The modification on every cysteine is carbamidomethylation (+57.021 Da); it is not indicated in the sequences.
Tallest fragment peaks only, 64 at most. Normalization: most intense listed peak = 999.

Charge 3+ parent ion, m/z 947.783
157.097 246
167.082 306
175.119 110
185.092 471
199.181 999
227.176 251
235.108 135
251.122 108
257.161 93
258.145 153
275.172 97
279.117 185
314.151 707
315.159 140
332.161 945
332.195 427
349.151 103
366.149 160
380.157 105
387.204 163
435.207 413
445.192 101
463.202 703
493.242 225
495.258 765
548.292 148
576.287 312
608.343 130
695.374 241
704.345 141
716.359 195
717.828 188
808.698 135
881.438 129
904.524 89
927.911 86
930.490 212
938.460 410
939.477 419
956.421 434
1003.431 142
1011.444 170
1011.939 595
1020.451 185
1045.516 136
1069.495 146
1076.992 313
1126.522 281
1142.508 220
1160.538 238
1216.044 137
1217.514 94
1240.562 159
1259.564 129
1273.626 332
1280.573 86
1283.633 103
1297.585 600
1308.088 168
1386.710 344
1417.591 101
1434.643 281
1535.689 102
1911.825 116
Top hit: IIPSFMIQGGDFTHGNGMGGESIYGQK (very high)
Modified residues: none; Matched intensity: 76%; Bond coverage: 21 of 26; Order taken from the database: G10-F12, G20-E21, Q26-K27
Explained peaks:
a2	199.181
int(PSF)	332.161
y4	495.258
int(PSF-H2O)	314.151
int(PSFM)	463.202
y13	1297.585
y20-NH3++	1011.939
int(PS)	185.092
y19++	956.421
y3	332.195
y9	938.460
y21++	1076.992
int(PSFMI)	576.287
int(PS-H2O)	167.082
y14	1434.643
y11	1126.522
b2	227.176
int(PS-CO)	157.097
y6	695.374
y22++	1142.508
y14++	717.828
int(FM)	279.117
y20++	1020.451
y20-H2O++	1011.444
y25++	1308.088
int(SFM)	366.149
y12	1240.562
y2-NH3	258.145
y10	1069.495
int(PSFMIQ)	704.345
y23++	1216.044
int(SF)	235.108
y5	608.343
y8	881.438
y24++	1259.564
y19	1911.825
int(FM-CO)	251.122
int(YGQ)	349.151
y15	1535.689
y2	275.172
y2-H2O	257.161
y13-NH3	1280.573
y18++	927.911

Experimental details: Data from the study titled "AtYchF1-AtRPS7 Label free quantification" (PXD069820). Organism: Arabidopsis thaliana. Sample details: material: whole seedlings; time: 11 days old. Proteins were subjected to digestion with trypsin. The spectra come from Orbitrap Fusion Lumos, and fragmentation was by HCD.